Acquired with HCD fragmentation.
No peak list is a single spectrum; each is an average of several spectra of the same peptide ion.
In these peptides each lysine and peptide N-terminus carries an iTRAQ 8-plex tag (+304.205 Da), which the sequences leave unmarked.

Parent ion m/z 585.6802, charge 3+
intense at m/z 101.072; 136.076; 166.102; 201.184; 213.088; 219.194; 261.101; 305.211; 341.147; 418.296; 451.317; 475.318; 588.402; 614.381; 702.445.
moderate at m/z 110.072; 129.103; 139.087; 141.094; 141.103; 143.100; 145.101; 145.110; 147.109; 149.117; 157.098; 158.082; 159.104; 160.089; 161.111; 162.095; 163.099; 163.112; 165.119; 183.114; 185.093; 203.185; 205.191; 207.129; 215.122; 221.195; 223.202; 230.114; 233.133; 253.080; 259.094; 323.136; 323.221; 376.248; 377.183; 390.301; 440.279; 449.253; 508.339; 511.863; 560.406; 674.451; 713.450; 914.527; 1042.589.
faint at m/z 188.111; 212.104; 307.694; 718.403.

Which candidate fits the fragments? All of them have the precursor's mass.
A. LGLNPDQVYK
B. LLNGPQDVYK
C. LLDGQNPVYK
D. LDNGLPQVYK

(A)
b and y ions matched to peaks: 10 for A, 7 for B, 6 for C and 7 for D.

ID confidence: 99%
Identified fragments: 702.445 b4 | 451.317 y1 | 614.381 y2 | 418.296 b1 | 136.076 Imm-Y | 475.318 b2 | 341.147 int. PDQ | 588.402 b3 | 305.211 whole tag | 101.072 Imm-Q | 914.527 b6 | 713.450 y3 | 560.406 a3 | 1042.589 b7 | 390.301 a1 | 674.451 a4 | 307.694 y2^2